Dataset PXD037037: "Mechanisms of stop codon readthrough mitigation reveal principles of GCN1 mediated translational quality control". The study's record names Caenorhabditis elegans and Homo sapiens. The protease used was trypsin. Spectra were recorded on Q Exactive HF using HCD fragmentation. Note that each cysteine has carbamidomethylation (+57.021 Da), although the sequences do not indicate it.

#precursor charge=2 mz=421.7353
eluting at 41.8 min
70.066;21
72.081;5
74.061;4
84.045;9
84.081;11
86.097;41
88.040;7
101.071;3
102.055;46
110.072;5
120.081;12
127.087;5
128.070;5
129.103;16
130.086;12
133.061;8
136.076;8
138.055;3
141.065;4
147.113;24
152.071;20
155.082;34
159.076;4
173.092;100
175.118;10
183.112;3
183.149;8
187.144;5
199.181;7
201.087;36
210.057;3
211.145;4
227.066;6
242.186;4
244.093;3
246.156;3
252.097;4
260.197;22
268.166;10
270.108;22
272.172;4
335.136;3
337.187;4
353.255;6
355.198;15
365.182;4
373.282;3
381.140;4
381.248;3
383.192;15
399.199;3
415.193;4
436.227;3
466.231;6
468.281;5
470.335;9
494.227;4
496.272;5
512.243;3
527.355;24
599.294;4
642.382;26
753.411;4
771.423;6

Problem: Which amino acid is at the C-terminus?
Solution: Lysine, symbol K.

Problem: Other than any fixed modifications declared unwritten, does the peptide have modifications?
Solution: No.

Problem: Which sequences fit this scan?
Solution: AEDGPLLK, probability 0.99

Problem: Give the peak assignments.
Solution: 70.066 = immonium P; 84.045 = immonium E-H2O; 84.081 = immonium K-NH3; 86.097 = immonium L/I; 88.040 = immonium D; 102.055 = immonium E; 127.087 = int GP-CO; 129.103 = y1-H2O; 130.086 = y1-NH3; 147.113 = y1; 155.082 = int GP; 173.092 = a2; 183.149 = int PL-CO; 201.087 = b2; 211.145 = int PL; 242.186 = y2-H2O; 260.197 = y2; 268.166 = int GPL; 270.108 = int DGP; 373.282 = y3; 381.248 = int GPLL; 383.192 = int DGPL; 470.335 = y4; 527.355 = y5; 642.382 = y6; 753.411 = y7-H2O; 771.423 = y7

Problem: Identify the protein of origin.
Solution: Probable glycerol-3-phosphate dehydrogenase 2 (gpdh-2, P34517, Caenorhabditis elegans), residues 215 to 222.